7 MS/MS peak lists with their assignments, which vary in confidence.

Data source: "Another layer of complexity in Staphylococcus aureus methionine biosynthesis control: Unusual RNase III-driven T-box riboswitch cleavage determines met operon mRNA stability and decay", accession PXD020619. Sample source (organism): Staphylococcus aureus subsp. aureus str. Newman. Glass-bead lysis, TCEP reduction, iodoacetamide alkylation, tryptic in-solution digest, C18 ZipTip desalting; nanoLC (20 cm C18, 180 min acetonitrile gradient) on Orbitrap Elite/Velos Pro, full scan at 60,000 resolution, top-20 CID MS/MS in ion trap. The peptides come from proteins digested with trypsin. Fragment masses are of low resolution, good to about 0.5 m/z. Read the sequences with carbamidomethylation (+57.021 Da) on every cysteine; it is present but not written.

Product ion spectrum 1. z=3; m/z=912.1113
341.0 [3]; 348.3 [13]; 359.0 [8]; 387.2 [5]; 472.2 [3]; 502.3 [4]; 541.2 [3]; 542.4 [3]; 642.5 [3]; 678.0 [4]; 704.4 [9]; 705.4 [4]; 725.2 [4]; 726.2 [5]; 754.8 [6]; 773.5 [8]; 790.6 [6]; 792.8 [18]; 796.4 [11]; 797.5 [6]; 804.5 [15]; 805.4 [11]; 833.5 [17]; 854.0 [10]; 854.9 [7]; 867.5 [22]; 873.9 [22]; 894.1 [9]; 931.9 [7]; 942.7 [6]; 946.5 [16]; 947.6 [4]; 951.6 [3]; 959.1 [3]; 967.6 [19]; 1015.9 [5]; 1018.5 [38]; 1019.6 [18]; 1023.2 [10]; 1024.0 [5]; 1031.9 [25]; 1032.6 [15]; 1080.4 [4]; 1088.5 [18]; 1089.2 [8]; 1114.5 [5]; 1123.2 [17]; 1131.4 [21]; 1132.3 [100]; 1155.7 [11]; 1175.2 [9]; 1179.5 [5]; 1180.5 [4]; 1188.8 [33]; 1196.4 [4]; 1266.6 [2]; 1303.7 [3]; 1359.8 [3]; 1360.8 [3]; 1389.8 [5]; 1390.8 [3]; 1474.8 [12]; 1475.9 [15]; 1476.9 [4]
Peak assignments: 387.2 (y3 +TTR(+10)), 502.3 (y4 +D), 704.4 (y6 +MA), 833.5 (y7 +E), 946.5 (y8 +L), 642.5 (y11^2 +SNK(+8)), 867.5 (y15^2), 931.9 (y16^2 +E), 967.6 (y17^2 +A), 1031.9 (y18^2 +E), 1088.5 (y19^2 +L), 1132.3 (y20^2 +S), 1188.8 (y21^2 +I), 792.8 (y21^3), 873.9 (y23^3 +GW), 359.0 (b3 +DGW), 472.2 (b4 +I), 951.6 (b17^2), 1023.2 (y18-H2O^2), 1123.2 (y20-H2O^2), 541.2 (b5-H2O), 705.4 (y6 isotope), 947.6 (y8 isotope)
Hits: {"DGWISLEAEK(+8)ENASNK(+8)LEMADTTR(+10)": "99%"}

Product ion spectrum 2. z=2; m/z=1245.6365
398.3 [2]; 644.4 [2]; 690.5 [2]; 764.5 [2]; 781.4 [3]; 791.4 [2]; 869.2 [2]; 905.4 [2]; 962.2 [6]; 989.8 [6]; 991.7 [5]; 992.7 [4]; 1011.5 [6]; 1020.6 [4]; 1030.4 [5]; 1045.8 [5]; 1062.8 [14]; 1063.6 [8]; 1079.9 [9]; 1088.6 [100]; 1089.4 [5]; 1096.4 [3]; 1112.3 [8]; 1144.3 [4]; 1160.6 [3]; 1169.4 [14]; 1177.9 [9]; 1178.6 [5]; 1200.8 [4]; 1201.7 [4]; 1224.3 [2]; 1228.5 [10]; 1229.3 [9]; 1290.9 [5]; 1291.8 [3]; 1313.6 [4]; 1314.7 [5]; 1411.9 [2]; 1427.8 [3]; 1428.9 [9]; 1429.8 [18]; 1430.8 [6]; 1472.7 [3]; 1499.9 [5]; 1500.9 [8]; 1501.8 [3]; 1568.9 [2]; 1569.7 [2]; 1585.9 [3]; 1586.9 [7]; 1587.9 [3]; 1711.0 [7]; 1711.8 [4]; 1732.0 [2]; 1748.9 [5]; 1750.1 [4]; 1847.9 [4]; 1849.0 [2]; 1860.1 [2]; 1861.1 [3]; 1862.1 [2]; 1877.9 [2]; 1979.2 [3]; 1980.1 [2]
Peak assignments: 398.3 (y3 +ENK(+8)), 644.4 (y5 +FV), 781.4 (y6 +H), 991.7 (y8 +PI), 1062.8 (y9 +A), 1177.9 (y10 +D), 1290.9 (y11 +I), 1427.8 (y12 +H), 1585.9 (y14 +GT), 1748.9 (y15 +Y), 989.8 (y17^2 +TQ), 905.4 (b7), 1200.8 (b10 +GTH), 1428.9 (b12 +ID), 1499.9 (b13 +A), 1732.0 (y15-NH3), 1860.1 (y16-NH3), 1411.9 (b12-NH3), 992.7 (y8 isotope), 1291.8 (y11 isotope)
Hits: {"WNIVTQYGTHIDAPIHFVENK(+8)": "99%"}

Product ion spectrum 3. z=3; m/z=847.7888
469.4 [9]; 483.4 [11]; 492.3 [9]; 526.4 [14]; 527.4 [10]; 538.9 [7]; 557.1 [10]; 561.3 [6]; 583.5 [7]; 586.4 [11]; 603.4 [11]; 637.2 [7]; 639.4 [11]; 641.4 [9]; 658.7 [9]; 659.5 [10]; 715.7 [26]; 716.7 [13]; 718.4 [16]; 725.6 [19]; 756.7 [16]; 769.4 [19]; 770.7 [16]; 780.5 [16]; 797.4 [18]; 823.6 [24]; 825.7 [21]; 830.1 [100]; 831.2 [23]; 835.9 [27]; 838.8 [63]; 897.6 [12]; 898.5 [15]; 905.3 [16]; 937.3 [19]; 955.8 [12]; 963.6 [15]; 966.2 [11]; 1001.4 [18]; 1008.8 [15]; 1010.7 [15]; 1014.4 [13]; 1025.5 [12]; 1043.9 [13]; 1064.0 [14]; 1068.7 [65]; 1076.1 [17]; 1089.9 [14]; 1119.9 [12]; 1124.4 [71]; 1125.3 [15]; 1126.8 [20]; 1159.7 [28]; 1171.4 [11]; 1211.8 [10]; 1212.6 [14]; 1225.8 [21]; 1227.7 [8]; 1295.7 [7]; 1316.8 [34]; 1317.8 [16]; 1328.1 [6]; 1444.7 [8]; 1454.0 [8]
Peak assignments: 526.4 (y5), 639.4 (y6 +I), 1316.8 (y12), 715.7 (y13^2 +I), 1124.4 (y20^2), 1159.7 (y21^2 +A), 1227.7 (y22^2 +K(+8)), 557.1 (b10^2), 1225.8 (b11 +I), 1008.8 (b18^2), 1317.8 (y12 isotope)
Hits: {"SK(+8)APNGWILHIPSCYLGIAQAAR(+10)": "55%"}

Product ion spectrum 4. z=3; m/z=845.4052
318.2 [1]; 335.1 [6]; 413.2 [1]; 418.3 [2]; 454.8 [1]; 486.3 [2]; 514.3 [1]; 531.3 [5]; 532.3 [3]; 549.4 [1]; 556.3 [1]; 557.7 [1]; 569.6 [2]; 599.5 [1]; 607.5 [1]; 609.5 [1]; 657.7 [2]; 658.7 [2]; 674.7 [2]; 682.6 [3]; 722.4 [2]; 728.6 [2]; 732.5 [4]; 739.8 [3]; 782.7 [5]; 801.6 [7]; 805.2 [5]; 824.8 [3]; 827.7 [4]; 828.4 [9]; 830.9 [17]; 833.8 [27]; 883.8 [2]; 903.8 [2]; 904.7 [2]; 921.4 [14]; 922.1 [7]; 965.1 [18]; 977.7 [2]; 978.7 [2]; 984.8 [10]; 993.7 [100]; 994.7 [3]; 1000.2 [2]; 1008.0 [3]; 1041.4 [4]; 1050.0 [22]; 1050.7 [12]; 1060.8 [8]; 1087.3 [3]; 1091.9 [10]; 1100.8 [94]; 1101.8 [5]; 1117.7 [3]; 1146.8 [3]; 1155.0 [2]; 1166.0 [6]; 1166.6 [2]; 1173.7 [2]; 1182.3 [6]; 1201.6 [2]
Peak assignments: 921.4 (y15^2), 965.1 (y16^2 +S), 993.7 (y17^2 +G), 1050.0 (y18^2 +L), 1100.8 (y19^2 +T), 1182.3 (y20^2 +Y), 335.1 (b3 +NGY), 531.3 (b5-H2O), 984.8 (y17-H2O^2 or y17-NH3^2), 1091.9 (y19-H2O^2 or y19-NH3^2)
Hits: {"NGYTLGSPITMVVTNDDFTHWR(+10)": "90%"}

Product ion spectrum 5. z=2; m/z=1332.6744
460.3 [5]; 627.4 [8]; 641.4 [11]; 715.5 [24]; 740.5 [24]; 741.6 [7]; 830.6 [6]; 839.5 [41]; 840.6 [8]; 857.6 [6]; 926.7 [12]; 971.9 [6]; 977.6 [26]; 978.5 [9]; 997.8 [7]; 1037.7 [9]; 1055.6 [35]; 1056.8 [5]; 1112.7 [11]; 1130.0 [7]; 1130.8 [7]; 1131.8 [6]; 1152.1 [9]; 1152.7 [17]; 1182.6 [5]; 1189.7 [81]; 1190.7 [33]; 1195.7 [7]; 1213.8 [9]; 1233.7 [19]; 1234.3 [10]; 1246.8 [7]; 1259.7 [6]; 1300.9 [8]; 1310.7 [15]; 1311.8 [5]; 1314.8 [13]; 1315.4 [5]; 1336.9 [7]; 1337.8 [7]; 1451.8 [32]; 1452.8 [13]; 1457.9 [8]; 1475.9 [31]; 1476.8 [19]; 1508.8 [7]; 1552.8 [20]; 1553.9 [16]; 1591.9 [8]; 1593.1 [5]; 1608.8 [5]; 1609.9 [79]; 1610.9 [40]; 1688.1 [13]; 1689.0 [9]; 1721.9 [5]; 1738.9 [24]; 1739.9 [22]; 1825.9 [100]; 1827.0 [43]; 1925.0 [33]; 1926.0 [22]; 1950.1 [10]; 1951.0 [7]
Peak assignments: 460.3 (y4), 715.5 (y7 +AAL), 830.6 (y8 +D), 977.6 (y9 +F), 1189.7 (y11 +PD), 1336.9 (y12 +F), 1451.8 (y13 +D), 1552.8 (y14 +T), 1609.9 (y15 +G), 1738.9 (y16 +E), 1825.9 (y17 +S), 1925.0 (y18 +V), 1152.1 (y21^2 +K(+8)EI), 1233.7 (y22^2 +Y), 740.5 (b6), 839.5 (b7 +V), 926.7 (b8 +S), 1055.6 (b9 +E), 1112.7 (b10 +G), 1213.8 (b11 +T), 1475.9 (b13 +DF), 1688.1 (b15 +PD), 1950.1 (b17 +FD), 1591.9 (y15-H2O), 1721.9 (y16-NH3), 1037.7 (b9-H2O), 1195.7 (b11-H2O), 1310.7 (b12-H2O), 1457.9 (b13-H2O), 741.6 (b6 isotope), 840.6 (b7 isotope), 978.5 (y9 isotope), 1190.7 (y11 isotope), 1337.8 (y12 isotope), 1452.8 (y13 isotope), 1476.8 (b13 isotope), 1553.9 (y14 isotope), 1593.1 (y15-H2O isotope), 1610.9 (y15 isotope), 1689.0 (b15 isotope), 1739.9 (y16 isotope), 1827.0 (y17 isotope), 1926.0 (y18 isotope), 1951.0 (b17 isotope)
Hits: {"VVYK(+8)EIVSEGTDFPDFDAALAAYK(+8)": "99%"}

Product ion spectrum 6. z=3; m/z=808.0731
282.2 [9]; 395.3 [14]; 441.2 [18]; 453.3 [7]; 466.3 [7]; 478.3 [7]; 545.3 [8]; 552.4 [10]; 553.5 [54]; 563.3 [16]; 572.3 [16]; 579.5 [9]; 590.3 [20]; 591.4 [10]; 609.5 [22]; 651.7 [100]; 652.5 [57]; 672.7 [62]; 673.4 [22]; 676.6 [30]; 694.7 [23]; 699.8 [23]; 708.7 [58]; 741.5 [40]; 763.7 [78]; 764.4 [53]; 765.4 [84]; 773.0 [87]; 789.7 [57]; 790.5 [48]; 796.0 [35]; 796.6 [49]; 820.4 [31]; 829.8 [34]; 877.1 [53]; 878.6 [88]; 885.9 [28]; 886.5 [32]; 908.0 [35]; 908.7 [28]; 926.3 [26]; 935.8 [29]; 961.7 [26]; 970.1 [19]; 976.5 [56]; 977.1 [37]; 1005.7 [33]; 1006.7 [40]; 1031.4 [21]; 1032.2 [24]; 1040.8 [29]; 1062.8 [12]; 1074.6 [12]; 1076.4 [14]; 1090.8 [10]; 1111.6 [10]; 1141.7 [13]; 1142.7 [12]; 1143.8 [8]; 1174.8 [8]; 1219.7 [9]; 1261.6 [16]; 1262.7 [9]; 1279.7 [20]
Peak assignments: 282.2 (y2 +PR(+10)), 395.3 (y3 +I), 466.3 (y4 +A), 553.5 (y5 +S), 652.5 (y6 +V), 878.6 (y8 +LL), 1006.7 (y9 +Q), 572.3 (y10^2 +H), 908.0 (y15^2), 976.5 (y16^2 +H), 651.7 (y16^3), 1040.8 (y17^2 +Q), 1076.4 (y18^2 +A), 1111.6 (y19^2 +A), 741.5 (y19^3), 1279.7 (b11), 708.7 (b12^2 +H), 773.0 (b13^2 +Q), 829.8 (b14^2 +L), 885.9 (b15^2 +L), 935.8 (b16^2 +V), 545.3 (y14-H2O^3), 453.3 (b5-H2O), 590.3 (b6-H2O), 1261.6 (b11-H2O), 699.8 (b12-H2O^2), 820.4 (b14-H2O^2), 877.1 (b15-H2O^2), 970.1 (b17-H2O^2), 765.4 (y7 or y20^3), 591.4 (b6-H2O isotope), 1262.7 (b11-H2O isotope)
Hits: {"EAAAQHYDYTEHQLLVSAIPR(+10)": "99%"}

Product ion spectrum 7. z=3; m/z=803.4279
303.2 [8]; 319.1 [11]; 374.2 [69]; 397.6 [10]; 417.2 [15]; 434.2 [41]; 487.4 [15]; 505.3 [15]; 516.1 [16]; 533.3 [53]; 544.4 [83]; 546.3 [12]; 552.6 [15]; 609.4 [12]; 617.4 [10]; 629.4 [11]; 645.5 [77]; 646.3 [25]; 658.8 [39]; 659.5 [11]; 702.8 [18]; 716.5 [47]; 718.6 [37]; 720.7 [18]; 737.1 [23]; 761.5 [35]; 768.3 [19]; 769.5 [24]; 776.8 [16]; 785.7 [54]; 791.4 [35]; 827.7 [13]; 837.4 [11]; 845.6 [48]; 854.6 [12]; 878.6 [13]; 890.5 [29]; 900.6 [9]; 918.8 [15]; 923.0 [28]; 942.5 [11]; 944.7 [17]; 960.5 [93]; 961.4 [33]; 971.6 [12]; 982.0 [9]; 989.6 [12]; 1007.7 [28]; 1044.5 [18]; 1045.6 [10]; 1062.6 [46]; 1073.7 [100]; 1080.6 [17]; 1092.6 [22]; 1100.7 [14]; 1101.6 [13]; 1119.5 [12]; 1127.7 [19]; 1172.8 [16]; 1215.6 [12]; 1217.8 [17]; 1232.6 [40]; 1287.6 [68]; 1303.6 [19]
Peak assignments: 546.3 (y4), 617.4 (y5 +A), 718.6 (y6 +T), 918.8 (y8 +LS), 1092.6 (y10 +SS), 878.6 (b9), 1007.7 (b10 +E), 1217.8 (b12 +PI), 609.4 (b12^2), 658.8 (b13^2 +V), 702.8 (b14^2 +S), 1127.7 (b22^2), 900.6 (y8-H2O), 737.1 (b15-H2O^2), 989.6 (y19^2 or b10-H2O)
Hits: {"LVFAGSTTTEPIVSSLSTAYDIK(+8)": "90%"}